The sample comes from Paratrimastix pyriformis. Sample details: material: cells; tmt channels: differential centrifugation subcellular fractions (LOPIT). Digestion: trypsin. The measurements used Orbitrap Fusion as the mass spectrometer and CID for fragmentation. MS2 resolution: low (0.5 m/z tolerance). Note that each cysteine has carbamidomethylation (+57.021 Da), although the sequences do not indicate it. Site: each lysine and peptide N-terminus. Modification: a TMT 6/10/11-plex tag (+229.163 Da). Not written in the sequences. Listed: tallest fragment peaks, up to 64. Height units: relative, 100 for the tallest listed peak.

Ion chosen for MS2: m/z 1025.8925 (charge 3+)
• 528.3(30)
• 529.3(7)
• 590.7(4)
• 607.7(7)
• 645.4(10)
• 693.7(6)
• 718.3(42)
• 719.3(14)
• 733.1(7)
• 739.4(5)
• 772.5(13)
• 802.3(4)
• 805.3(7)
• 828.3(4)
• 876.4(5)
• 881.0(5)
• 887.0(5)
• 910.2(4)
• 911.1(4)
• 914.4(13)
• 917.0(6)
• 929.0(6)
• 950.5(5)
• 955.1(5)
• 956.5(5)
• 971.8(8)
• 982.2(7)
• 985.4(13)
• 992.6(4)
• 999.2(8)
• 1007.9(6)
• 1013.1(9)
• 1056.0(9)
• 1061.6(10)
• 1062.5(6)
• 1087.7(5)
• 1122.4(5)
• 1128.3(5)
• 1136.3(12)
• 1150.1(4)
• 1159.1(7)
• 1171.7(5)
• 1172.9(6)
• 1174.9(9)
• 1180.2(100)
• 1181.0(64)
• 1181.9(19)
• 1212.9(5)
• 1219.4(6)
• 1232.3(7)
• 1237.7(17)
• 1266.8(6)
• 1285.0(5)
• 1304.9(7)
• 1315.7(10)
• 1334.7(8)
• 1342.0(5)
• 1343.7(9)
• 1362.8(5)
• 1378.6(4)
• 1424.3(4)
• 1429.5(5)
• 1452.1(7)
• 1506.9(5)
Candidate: FLLN(+0.98)SPWTTIEAMEANLPGDLKR - fair
Measured neutral mass: 3074.656 Da
Fragment assignments: 645.4 y3 | 718.3 b4 | 719.3 b4 13C | 772.5 y12++ | 802.3 b12++ | 805.3 b5 | 914.4 y6 | 985.4 y16-H2O++ | 1087.7 y17++ | 1136.3 y18++